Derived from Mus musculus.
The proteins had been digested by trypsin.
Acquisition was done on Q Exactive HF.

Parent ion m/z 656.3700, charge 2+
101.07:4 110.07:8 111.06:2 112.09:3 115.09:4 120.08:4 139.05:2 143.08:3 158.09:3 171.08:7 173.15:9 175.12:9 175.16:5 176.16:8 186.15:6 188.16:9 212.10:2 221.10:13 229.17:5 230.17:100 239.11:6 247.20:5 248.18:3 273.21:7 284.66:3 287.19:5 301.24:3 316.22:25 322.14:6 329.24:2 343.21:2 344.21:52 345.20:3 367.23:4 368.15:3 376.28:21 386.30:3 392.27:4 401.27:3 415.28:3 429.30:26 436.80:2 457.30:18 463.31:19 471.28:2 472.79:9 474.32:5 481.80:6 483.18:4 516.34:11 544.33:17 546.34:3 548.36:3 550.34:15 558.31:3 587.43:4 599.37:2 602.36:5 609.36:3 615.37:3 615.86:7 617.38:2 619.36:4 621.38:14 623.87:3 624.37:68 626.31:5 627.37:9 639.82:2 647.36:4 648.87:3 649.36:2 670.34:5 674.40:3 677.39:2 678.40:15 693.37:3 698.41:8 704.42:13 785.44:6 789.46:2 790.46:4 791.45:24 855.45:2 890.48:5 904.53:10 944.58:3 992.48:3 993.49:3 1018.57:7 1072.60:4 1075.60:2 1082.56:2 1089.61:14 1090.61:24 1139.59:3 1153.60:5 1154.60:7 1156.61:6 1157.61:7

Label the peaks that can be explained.
mz,ion
376.28,y1 +K[+229.1629]
463.31,y2 +S
550.34,y3 +S
621.38,y4 +A
855.45,y6 +SM[+15.9949]
344.21,b1 +[+229.1629]-N
457.30,b2 +I
544.33,b3 +S
704.42,y5-CH4SO
791.45,y6-CH4SO
904.53,y7-CH4SO
627.37,b4-CH4SO
698.41,b5-CH4SO
785.44,b6-CH4SO
316.22,a1
429.30,a2
516.34,a3
624.37,prec-CH4SO^2
647.36,prec-H2O^2
230.17,intact tag

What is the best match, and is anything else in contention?
[+229.1629]-NISM[+15.9949]ASSK[+229.1629]
Confidence: 90%
Next best: none found

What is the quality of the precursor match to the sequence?
Error -1.2 ppm vs. calculated m/z 656.3708.

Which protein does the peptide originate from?
Talin-2 (Tln2, Q71LX4), residues 1310 to 1317.